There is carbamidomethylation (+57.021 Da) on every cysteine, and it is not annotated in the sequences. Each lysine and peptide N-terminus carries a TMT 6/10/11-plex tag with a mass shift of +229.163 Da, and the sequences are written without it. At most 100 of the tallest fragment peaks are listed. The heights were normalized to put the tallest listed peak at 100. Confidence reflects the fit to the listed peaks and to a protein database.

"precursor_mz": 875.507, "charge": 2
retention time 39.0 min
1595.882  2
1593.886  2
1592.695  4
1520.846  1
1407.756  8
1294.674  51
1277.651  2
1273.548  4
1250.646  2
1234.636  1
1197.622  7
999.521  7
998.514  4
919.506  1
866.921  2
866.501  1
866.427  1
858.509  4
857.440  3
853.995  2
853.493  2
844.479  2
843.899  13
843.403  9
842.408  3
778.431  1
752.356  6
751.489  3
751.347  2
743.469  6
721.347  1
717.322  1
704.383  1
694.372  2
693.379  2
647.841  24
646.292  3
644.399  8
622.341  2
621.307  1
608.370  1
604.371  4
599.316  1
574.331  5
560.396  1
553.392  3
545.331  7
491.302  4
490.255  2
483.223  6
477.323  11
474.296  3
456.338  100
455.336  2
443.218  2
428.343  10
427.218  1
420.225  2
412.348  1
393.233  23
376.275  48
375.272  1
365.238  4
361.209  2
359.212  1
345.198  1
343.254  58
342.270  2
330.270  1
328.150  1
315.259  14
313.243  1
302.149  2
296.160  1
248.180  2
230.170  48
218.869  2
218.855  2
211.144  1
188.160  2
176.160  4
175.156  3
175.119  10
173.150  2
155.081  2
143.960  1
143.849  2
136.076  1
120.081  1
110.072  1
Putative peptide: LLPPTPAQEGTGLAR (confidence 0.90)
Mods: only the fixed ones
Chemical formula: C75[13C]4H133N20[15N]O23
Theoretical neutral mass: 1748.9988 Da
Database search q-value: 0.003
Protein match: corrinoid adenosyltransferase (DQK91_18305, A0A6P1ZF57)
Location: 88-102
Organism: Oceanidesulfovibrio marinus
Neutral mass: 1748.999 Da
Stretches of unproven order: P4-T5, P6-E9, G10-A14
Assignments: 456.338 [b2+] | 343.254 [b1+] | 1294.674 [y13+] | 230.170 [cleaved tag] | 647.841 [y13++] | 315.259 [a1+] | 428.343 [a2+] | 175.119 [y1+] | 1407.756 [y14+] | 999.521 [y10+] | 1197.622 [y12+] | 483.223 [internal PAQEG] | 574.331 [y6+] | 751.489 [b5+] | 553.392 [b3+] | 1277.651 [y13-NH3+] | 866.501 [p-H2O++] | 211.144 [internal LP] | 599.316 [y12++] | 704.383 [y14++] | 296.160 [internal PPT]

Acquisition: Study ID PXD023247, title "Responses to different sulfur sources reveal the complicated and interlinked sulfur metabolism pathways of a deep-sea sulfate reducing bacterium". The biological source of the sample is Oceanidesulfovibrio marinus. Sample details: run type: fraction series; strain: CS1; material: cells. The proteins underwent trypsin digestion. Instrument: Q Exactive Plus; fragmentation: HCD.